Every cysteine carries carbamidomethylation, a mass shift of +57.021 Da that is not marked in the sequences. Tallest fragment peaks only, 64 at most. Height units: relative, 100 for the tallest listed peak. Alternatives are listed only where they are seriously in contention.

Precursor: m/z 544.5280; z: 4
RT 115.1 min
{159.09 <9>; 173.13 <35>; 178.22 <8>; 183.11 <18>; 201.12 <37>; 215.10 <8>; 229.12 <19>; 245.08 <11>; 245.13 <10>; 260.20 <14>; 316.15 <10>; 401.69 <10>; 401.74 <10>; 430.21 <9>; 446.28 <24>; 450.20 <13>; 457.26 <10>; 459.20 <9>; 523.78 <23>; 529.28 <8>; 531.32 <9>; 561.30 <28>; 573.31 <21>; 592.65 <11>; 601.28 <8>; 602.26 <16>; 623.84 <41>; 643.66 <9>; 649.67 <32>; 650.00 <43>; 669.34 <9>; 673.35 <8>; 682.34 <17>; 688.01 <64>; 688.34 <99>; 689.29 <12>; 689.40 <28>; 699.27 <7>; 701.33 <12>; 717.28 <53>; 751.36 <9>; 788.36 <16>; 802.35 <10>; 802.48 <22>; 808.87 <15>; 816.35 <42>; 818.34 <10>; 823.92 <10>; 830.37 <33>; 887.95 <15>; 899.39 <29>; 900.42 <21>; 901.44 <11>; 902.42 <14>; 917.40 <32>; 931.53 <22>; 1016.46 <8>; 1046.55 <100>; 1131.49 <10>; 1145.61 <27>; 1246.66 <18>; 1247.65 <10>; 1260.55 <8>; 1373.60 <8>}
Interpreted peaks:
260.20,y2 +IK
446.28,y3 +W
561.30,y4 +D
689.40,y5 +K
802.48,y6 +L
401.74,y6 2+
931.53,y7 +E
1046.55,y8 +D
523.78,y8 2+
1145.61,y9 +V
573.31,y9 2+
1246.66,y10 +T
623.84,y10 2+
823.92,y14 2+
649.67,y17 3+ +GDK
688.01,y18 3+ +D
229.12,b2 +ID
830.37,b8
457.26,y7-H2O 2+
201.12,a2
215.10,internal-VD
245.08,internal-DE
430.21,internal-KDW
159.09,immonium W
650.00,y17 3+ 13C
688.34,y18 3+ 13C
Best candidate: IDGDKD(-h2o)GFVTVDELKDWIK
Certainty: 0.75
Runners-up: IDGD(-h2o)KDGFVTVDELKDWIK (confidence 0.10)
Observed mass: 2174.083 Da

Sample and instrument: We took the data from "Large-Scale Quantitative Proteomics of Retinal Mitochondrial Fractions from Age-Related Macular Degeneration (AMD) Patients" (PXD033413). Sample species: Homo sapiens. Conditions of this sample: material: retinal pigment epithelium, organelle-enriched fraction; clinical group: no AMD (Minnesota Grading System stage 1). Enzymatic digestion was performed using trypsin. Spectrometer: Orbitrap Fusion Lumos.